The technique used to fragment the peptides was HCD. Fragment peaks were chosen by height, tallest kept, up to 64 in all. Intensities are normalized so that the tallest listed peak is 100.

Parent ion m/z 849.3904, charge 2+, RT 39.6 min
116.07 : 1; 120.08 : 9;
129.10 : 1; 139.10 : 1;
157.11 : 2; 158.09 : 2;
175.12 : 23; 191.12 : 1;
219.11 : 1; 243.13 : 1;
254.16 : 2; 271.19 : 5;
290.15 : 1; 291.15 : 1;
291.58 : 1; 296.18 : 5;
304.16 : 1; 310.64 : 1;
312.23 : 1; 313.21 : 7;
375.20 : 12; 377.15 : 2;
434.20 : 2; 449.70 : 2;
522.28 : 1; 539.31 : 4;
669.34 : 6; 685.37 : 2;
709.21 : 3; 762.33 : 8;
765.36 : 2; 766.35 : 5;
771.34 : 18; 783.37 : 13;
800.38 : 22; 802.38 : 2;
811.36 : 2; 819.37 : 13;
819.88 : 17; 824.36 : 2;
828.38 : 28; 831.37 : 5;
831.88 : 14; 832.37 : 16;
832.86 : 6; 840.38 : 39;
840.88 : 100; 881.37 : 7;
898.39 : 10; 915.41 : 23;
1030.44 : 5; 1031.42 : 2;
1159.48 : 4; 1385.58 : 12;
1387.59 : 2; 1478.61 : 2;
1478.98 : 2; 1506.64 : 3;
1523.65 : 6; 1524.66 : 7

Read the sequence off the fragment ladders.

A neutral mass of 1696.766 Da follows from the precursor at m/z 849.3904 with charge 2+.

y series, reading in from the C-terminus, initial value water plus a proton (19.018):
y1 175.12: +156.10 = R
y2 304.16: +129.04 = E
y(n) 669.34: +365.18 = a gap, left open
y(n) 800.38: +131.04 = M
y(n) 915.41: +115.03 = D
y(n) 1030.44: +115.03 = D
y(n) 1159.48: +129.04 = E
y(n) 1385.58: +226.10 = a gap, perhaps E + P
Beyond the last y ion, up to the whole peptide (MH+): 312.19 = a mass that would fit R + R

The b series is read from the N-terminus and starts from a proton (1.007):
b2 313.21: +312.20 = a mass that would fit R + R
b4 539.31: +226.10 = a gap, perhaps E + P
b6 783.37: +244.06 = a gap, perhaps D + E
b7 898.39: +115.02 = D
b(n) 1523.65: +625.26 = a gap, left open
The whole peptide (MH+ - H2O) lies 156.11 above the last b ion, matching R

The steps fix [gap 312.20][gap 226.10]EDDM[gap 365.18]ER, where a mass stands for residues that they leave open.

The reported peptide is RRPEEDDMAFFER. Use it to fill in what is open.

- RR: calculated 312.202, observed 312.20
- PE: calculated 226.095, observed 226.10
- AFF: calculated 365.174, observed 365.18
Whole peptide: calculated 1696.763 Da, measured 1696.766.

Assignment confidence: 99%
Fragment matches: 175.12 (y1), 304.16 (y2), 669.34 (y5), 800.38 (y6), 915.41 (y7), 1030.44 (y8), 1159.48 (y9), 1385.58 (y11), 771.34 (y12^2+), 313.21 (b2), 539.31 (b4), 783.37 (b6), 898.39 (b7), 449.70 (b7^2+), 1523.65 (b12), 762.33 (b12^2+), 157.11 (y1-18), 158.09 (y1-17), 434.20 (y3-17), 1524.66 (y12-17), 296.18 (b2-17), 522.28 (b4-17), 765.36 (b6-18), 766.35 (b6-17), 881.37 (b7-17), 1506.64 (b12-17), 840.38 (precursor-18^2+), 840.88 (precursor-17^2+), 191.12 (int. AF-28), 219.11 (int. AF), 254.16 (int. RP), 120.08 (Imm-F)